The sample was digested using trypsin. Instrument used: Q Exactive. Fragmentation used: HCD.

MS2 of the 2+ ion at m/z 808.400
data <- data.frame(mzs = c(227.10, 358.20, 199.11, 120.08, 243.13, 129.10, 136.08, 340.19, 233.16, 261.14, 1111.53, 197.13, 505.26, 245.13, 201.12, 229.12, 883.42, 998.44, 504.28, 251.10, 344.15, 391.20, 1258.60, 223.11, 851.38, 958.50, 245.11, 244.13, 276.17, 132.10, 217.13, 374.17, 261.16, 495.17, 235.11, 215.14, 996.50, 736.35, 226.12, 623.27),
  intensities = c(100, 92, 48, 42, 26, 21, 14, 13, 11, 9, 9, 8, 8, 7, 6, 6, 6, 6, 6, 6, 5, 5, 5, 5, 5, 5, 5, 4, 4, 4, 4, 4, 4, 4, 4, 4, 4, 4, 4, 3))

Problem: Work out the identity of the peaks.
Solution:
- 120.08: immonium F
- 132.10: y1
- 136.08: immonium Y
- 199.11: PE-CO internal
- 201.12: DL-CO internal
- 217.13: FP-CO internal
- 227.10: PE internal
- 229.12: DL internal
- 233.16: a2
- 243.13: y2-H2O
- 244.13: KD internal
- 245.13: FP internal
- 261.14: y2
- 261.16: b2
- 276.17: FK internal
- 340.19: y3-H2O
- 344.15: DLD internal
- 358.20: y3
- 374.17: FPE internal
- 391.20: FKD internal
- 495.17: DTYD internal
- 504.28: b4
- 505.26: y4
- 883.42: b7
- 996.50: b8
- 1111.53: b9
- 1258.60: b10

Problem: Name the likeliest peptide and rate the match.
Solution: LFKDTYDLDFPEI
P(correct): 99%
Other contenders: none

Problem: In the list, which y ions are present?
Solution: y1, y2, y3 and y4.

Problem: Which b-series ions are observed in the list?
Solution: b2, b4, b7, b8, b9 and b10.